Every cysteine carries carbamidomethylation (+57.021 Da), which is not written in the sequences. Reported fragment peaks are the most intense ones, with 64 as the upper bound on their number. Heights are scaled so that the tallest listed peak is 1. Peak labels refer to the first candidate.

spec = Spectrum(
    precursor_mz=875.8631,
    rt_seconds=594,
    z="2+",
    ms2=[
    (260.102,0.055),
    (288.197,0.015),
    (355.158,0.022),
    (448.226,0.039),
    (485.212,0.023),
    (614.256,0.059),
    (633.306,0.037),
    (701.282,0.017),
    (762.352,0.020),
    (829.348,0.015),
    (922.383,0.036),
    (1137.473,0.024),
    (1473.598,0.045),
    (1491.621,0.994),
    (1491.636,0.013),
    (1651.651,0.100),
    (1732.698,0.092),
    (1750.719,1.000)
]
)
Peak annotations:
288.197  y2 +IR
448.226  y3 +C
633.306  y5 +GQ
762.352  y6 +E
922.383  y7 +C
1137.473  y9 +SQ
1491.636  y12 +PQE
1651.651  y13 +C
260.102  b2 +VC
485.212  b4 +PQ
614.256  b5 +E
701.282  b6 +S
829.348  b7 +Q
1473.598  y12-H2O
1750.719  prec
Leading candidate: VCPQESQCEGQCIR (confidence 99%)
Modified residues: only the fixed ones | Calculated mass: 1749.7233 Da | Bond coverage: 10 of 13 | Observed mass: 1749.712 Da

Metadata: Digestion was done with trypsin.